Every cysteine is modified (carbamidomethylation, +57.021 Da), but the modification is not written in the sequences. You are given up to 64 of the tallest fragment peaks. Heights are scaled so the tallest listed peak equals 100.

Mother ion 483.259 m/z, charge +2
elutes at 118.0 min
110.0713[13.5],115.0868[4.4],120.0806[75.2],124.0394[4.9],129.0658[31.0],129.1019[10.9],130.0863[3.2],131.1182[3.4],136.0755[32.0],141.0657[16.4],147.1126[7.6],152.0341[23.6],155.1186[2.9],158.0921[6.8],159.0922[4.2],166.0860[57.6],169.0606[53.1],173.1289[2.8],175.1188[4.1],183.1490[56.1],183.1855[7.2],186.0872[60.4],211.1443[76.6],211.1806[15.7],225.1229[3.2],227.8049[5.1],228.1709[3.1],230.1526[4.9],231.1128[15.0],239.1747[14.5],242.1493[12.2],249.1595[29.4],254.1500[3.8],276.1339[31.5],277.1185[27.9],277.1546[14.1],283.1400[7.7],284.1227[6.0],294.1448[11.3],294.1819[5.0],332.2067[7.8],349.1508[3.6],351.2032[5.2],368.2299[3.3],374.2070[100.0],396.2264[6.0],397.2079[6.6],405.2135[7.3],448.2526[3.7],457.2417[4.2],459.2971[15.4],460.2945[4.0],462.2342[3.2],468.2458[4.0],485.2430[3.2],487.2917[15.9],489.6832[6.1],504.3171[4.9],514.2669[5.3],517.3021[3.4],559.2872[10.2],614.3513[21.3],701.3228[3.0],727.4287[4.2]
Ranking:
1) GQPIYIQF (very high, 99%)
Modifications: none
Molecular formula: C47H68N10O12
Theoretical neutral mass: 964.5018 Da
Protein: Polypyrimidine tract-binding protein 1 (Ptbp1, P17225)
Position in protein: 122-129
Protein's organism: Mus musculus
Precursor neutral mass: 964.503 Da
Stretches of unproven order: G1-Q2
Ion assignments:
110.0713[13.5] n/a,115.0868[4.4] n/a,120.0806[75.2] F immonium,124.0394[4.9] n/a,129.0658[31.0] n/a,129.1019[10.9] n/a,130.0863[3.2] n/a,131.1182[3.4] n/a,136.0755[32.0] Y immonium,141.0657[16.4] n/a,147.1126[7.6] n/a,152.0341[23.6] n/a,155.1186[2.9] n/a,158.0921[6.8] a2,159.0922[4.2] n/a,166.0860[57.6] y1,169.0606[53.1] b2-NH3,173.1289[2.8] n/a,175.1188[4.1] n/a,183.1490[56.1] n/a,183.1855[7.2] n/a,186.0872[60.4] b2,211.1443[76.6] n/a,211.1806[15.7] n/a,225.1229[3.2] n/a,227.8049[5.1] n/a,228.1709[3.1] n/a,230.1526[4.9] n/a,231.1128[15.0] n/a,239.1747[14.5] n/a,242.1493[12.2] n/a,249.1595[29.4] n/a,254.1500[3.8] n/a,276.1339[31.5] y2-H2O,277.1185[27.9] y2-NH3,277.1546[14.1] n/a,283.1400[7.7] b3,284.1227[6.0] n/a,294.1448[11.3] y2,294.1819[5.0] n/a,332.2067[7.8] n/a,349.1508[3.6] n/a,351.2032[5.2] n/a,368.2299[3.3] a4,374.2070[100.0] PIY internal,396.2264[6.0] b4,397.2079[6.6] n/a,405.2135[7.3] YIQ internal,448.2526[3.7] n/a,457.2417[4.2] n/a,459.2971[15.4] n/a,460.2945[4.0] n/a,462.2342[3.2] n/a,468.2458[4.0] n/a,485.2430[3.2] n/a,487.2917[15.9] PIYI internal,489.6832[6.1] n/a,504.3171[4.9] n/a,514.2669[5.3] n/a,517.3021[3.4] n/a,559.2872[10.2] b5,614.3513[21.3] n/a,701.3228[3.0] n/a,727.4287[4.2] n/a

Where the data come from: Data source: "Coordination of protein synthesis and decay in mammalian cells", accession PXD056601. Origin (species): Mus musculus. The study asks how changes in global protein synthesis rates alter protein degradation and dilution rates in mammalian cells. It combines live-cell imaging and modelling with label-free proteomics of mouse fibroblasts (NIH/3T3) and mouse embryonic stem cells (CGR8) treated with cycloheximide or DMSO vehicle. enzyme=trypsin. Spectra were recorded on Orbitrap Exploris 480 using HCD fragmentation.